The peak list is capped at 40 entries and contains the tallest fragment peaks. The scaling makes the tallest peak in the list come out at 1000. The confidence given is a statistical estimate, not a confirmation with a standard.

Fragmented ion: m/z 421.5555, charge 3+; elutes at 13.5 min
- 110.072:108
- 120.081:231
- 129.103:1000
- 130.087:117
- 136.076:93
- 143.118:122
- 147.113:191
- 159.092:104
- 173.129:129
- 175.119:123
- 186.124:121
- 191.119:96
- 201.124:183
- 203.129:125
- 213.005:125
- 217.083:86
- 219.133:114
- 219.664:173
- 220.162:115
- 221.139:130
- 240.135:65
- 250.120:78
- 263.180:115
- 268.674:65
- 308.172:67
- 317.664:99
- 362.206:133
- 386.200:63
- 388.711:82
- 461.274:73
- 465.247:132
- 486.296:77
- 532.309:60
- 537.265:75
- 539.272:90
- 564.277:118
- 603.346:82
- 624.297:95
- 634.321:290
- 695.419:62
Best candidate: GKWEKPFD[+57.0215]AK, tentative, 40% or none of these, tentative, 60%
Observed mass: 1261.645 Da
Peak labels: F immonium = 120.08, y1-H2O = 129.10, y1-NH3 = 130.09, y1 = 147.11, W immonium = 159.09, b2 = 186.12, y2-NH3 = 201.12, y5++ = 317.66, y4 = 537.27, y8++ = 539.27, y5 = 634.32

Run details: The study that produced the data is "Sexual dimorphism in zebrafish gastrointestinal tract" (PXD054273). The sample originates from Danio rerio. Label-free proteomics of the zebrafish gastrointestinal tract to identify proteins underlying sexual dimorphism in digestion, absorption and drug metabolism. Sample conditions: material: gastrointestinal tract. The digest was prepared with trypsin. Mass spectrometer: Q Exactive HF. Fragmentation method: HCD.